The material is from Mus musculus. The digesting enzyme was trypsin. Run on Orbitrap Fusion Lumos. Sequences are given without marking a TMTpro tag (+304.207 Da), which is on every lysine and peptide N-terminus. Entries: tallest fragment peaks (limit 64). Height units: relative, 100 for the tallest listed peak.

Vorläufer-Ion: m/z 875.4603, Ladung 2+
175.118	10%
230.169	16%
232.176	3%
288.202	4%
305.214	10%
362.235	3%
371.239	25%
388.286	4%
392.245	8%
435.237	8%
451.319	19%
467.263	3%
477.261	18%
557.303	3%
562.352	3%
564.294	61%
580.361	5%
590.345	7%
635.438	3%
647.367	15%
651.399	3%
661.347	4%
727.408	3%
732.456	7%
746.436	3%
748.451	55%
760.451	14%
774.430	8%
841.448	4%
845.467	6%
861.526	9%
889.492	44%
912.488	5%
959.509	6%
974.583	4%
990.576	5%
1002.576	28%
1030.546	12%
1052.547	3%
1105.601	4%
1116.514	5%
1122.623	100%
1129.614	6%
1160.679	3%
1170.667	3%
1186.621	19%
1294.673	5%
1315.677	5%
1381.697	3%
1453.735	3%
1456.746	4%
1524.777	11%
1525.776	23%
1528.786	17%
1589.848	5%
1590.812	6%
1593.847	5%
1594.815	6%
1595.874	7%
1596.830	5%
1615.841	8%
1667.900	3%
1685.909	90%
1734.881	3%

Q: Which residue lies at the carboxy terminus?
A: R = arginine.

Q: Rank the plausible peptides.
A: SGDPIANAVADM[Oxidation]LR 99%

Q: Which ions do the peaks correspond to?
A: 175.118: y1 | 288.202: y2 | 305.214: whole tag | 371.239: y3-CH4SO | 392.245: b1 | 435.237: y3 | 557.303: y5-CH4SO | 564.294: b3 | 661.347: b4 | 727.408: y7-CH4SO | 746.436: a5 | 774.430: b5 | 841.448: y8-CH4SO | 845.467: b6 | 912.488: y9-CH4SO | 959.509: b7 | 1030.546: b8 | 1122.623: y11-CH4SO | 1129.614: b9 | 1186.621: y11 | 1294.673: y13-CH4SO | 1315.677: b11

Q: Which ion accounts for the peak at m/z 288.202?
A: The peak at m/z 288.202 belongs to y2, i.e. the last 2 residues (LR), charge 1+.

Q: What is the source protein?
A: Tropomodulin-4 (Tmod4, Q9JLH8), residues 236 to 249.

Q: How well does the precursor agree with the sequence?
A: The theoretical m/z is 875.4599, which gives an error of +0.5 ppm.

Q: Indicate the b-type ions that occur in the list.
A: b1, b3, b4, b5, b6, b7, b8, b9 and b11.